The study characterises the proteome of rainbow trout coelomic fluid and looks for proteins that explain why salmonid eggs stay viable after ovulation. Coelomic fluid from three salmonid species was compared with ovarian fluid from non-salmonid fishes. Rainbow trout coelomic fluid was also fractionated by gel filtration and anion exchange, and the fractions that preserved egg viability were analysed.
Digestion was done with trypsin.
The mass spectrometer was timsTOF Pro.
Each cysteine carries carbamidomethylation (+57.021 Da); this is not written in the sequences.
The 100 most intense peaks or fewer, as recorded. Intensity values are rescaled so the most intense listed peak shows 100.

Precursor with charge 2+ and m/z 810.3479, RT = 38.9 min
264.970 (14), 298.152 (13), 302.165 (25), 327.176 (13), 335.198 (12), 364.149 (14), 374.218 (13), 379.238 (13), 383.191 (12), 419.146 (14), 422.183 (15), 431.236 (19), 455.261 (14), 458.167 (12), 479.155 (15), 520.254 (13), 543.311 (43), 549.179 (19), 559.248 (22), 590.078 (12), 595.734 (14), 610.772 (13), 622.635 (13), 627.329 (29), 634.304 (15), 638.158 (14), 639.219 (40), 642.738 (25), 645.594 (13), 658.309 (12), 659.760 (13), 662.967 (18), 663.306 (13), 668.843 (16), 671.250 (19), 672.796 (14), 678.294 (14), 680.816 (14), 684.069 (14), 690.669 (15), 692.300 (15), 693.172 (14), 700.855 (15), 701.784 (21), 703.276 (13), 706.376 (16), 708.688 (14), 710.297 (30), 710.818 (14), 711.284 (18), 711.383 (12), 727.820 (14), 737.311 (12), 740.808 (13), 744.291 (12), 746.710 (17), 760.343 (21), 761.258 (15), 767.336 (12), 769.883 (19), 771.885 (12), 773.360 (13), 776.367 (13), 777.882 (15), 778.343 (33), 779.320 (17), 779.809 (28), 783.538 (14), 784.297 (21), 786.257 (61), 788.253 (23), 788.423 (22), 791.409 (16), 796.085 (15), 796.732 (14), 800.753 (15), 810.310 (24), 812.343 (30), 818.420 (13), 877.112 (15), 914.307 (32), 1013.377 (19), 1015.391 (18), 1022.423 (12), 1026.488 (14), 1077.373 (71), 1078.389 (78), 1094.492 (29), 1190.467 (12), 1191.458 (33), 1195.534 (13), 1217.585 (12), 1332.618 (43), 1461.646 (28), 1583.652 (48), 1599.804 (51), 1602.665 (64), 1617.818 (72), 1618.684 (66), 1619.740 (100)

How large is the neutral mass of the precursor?
The neutral mass is 1618.681 Da, from (m/z − 1.00728) × 2.

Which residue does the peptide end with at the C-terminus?
Lysine (K).

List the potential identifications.
* SLTQLYQM(ox)GCDCK (prob. 99%)

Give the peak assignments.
{"302.17": "b3", "543.31": "b5", "595.73": "y9 2+", "639.22": "y5", "659.76": "y10 2+", "701.78": "y11-NH3 2+", "706.38": "b6", "710.30": "y11 2+", "778.34": "prec-CH4SO 2+", "786.26": "y6", "914.31": "y7", "1013.38": "y8-CH4SO", "1077.37": "y8", "1190.47": "y9"}